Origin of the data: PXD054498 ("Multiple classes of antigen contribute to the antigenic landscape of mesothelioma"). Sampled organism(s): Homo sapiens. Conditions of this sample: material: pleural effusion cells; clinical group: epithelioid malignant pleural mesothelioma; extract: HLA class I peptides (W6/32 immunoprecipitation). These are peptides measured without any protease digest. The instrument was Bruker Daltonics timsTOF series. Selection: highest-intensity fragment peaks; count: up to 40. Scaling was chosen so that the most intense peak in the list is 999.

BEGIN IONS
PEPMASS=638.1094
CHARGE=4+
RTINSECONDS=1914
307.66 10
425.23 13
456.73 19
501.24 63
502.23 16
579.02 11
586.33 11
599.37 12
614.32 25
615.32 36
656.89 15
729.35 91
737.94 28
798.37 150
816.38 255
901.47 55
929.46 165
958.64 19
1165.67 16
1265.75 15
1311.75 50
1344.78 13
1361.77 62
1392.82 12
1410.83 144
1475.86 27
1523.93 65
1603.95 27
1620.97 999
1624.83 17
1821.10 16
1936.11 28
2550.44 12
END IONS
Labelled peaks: b5^2 307.66, internal PLVD 425.23, b4 501.24, b4 isotope 502.23, a5 586.33, b5 614.32, b6 729.35, b7-H2O 798.37, b7 816.38, a8 901.47, b8 929.46, y8 958.64, y11 1311.75, y12-H2O 1392.82, y12 1410.83, y13 1523.93, y14-NH3 1603.95, y14 1620.97, y16 1821.10, y17 1936.11
Possible identities:
- RETNLDSLPLVDTHSKRTLLIK - 90%
Elemental formula: C111H193N33O35; Calculated mass: 2548.4337 Da; Matched intensity: 89%; Residues the ladder does not order: R1-N4, D12-H14, S15-K22